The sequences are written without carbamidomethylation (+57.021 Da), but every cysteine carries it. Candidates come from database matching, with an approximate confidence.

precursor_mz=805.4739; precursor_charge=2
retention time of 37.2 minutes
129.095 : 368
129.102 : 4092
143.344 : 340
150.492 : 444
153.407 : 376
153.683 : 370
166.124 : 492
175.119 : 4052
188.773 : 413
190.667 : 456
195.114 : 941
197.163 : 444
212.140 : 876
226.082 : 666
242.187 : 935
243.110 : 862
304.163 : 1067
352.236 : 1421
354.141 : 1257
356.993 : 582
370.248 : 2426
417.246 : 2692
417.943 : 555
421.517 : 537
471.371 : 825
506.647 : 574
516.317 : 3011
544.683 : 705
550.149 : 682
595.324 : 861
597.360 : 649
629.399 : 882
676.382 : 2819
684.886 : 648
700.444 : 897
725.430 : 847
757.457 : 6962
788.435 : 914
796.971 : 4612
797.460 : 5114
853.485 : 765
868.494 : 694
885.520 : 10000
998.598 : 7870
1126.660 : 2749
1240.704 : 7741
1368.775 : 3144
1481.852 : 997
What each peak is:
- 175.119: y1 +R
- 304.163: y2 +E
- 417.246: y3 +I
- 516.317: y4 +V
- 629.399: y5 +I
- 700.444: y6 +A
- 757.457: y7 +G
- 885.520: y8 +Q
- 998.598: y9 +L
- 1126.660: y10 +Q
- 1240.704: y11 +N
- 1368.775: y12 +Q
- 684.886: y12(2+)
- 1481.852: y13 +L
- 242.187: b2 +KL
- 370.248: b3 +Q
- 725.430: b6 +NQL
- 853.485: b7 +Q
- 597.360: b11(2+)
- 868.494: y8-NH3
- 676.382: y12-NH3(2+)
- 352.236: b3-H2O
- 595.324: b5-NH3
- 796.971: prec-NH3(2+)
- 243.110: internal QN
ID: KLQNQLQGAIVIER
Estimated confidence: confident
Formula: C70H124N22O21
Calculated mass: 1608.9311 Da
Order not shown by the fragments: none

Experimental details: The sample comes from Homo sapiens. Protease: trypsin. Tandem mass spectra were obtained by HCD.